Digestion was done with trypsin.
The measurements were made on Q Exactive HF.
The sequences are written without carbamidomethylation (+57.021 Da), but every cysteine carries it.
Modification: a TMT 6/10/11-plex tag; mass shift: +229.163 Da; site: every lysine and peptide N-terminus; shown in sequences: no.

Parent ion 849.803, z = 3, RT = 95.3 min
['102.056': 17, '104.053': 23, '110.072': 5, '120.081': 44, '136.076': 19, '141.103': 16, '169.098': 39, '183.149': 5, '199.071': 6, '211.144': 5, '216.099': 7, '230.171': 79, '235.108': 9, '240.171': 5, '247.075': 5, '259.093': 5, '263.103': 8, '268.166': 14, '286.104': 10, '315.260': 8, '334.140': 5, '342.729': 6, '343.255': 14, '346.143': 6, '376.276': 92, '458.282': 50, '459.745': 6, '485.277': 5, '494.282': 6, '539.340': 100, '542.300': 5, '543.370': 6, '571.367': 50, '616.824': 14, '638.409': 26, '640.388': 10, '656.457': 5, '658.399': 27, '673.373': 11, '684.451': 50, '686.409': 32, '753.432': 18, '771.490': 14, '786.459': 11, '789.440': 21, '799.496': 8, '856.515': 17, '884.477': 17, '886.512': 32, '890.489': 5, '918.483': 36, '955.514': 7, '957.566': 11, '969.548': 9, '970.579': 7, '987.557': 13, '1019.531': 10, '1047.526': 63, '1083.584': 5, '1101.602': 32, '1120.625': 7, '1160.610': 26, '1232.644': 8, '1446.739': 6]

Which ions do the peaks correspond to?
y1 +K at 376.276 | y2 +Y at 539.340 | y3 +F at 686.409 | y4 +L at 799.496 | y5 +G at 856.515 | y6 +T at 957.566 | y7 +Y at 1120.625 | b1 +I at 343.255 | b2 +D at 458.282 | b3 +L at 571.367 | b4 +S at 658.399 | b5 +M at 789.440 | b6 +E at 918.483 | b7 +E at 1047.526 | b8 +L at 1160.610 | b4-H2O at 640.388 | a1 at 315.260 | a3 at 543.370 | a6 at 890.489 | a7 at 1019.531 | PA-CO internal at 141.103 | PA internal at 169.098 | LP-CO internal at 183.149 | LP internal at 211.144 | EE internal at 259.093 | PAV internal at 268.166 | E immonium at 102.056 | M immonium at 104.053 | F immonium at 120.081 | Y immonium at 136.076 | cleaved tag at 230.171

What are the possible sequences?
IDLSMEELPAVYTGLFYK (confidence 0.99)

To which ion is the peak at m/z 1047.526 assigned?
m/z 1047.526: b7, the first 7 residues (IDLSMEE), charge 1+.

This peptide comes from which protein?
Nucleoside diphosphate-linked moiety X motif 6 (Nudt6, Q8CH40), residues 279 to 296.

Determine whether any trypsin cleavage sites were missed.
Zero missed sites.

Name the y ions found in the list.
y1, y2, y3, y4, y5, y6 and y7.